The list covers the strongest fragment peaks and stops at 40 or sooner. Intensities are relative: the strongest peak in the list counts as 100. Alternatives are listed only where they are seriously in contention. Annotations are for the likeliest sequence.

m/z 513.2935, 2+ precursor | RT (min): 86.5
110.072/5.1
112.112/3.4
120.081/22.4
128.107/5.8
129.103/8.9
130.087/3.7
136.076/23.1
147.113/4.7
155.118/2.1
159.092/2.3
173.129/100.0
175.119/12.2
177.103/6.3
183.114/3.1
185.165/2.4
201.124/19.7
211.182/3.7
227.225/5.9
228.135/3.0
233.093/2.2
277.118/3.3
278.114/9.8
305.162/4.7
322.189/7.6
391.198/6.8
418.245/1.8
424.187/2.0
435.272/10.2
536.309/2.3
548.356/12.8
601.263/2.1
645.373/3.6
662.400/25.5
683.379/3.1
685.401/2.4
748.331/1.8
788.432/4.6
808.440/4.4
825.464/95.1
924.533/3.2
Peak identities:
175.119 → y1 +R
322.189 → y2 +F
435.272 → y3 +L
548.356 → y4 +L
662.400 → y5 +N
825.464 → y6 +Y
924.533 → y7 +V
201.124 → b2 +TV
305.162 → y2-NH3
418.245 → y3-NH3
645.373 → y5-NH3
808.440 → y6-NH3
183.114 → b2-H2O
173.129 → a2
228.135 → int(NL)
278.114 → int(YN)
391.198 → int(YNL)
120.081 → immonium F
136.076 → immonium Y
Ranked matches:
  TVYNLLFR	99%
Modified residues: none
Monoisotopic mass: 1024.5706 Da
Bond coverage: 7 of 7
Order not shown by the fragments: none

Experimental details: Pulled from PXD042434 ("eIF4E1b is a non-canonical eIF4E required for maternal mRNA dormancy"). The sample was prepared from Danio rerio. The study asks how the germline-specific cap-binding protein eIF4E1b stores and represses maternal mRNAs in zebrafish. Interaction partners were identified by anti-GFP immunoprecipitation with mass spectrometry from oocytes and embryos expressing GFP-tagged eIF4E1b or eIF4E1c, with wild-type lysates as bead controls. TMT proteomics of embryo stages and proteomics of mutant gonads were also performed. Proteins were digested with trypsin. The spectra were recorded with HCD fragmentation.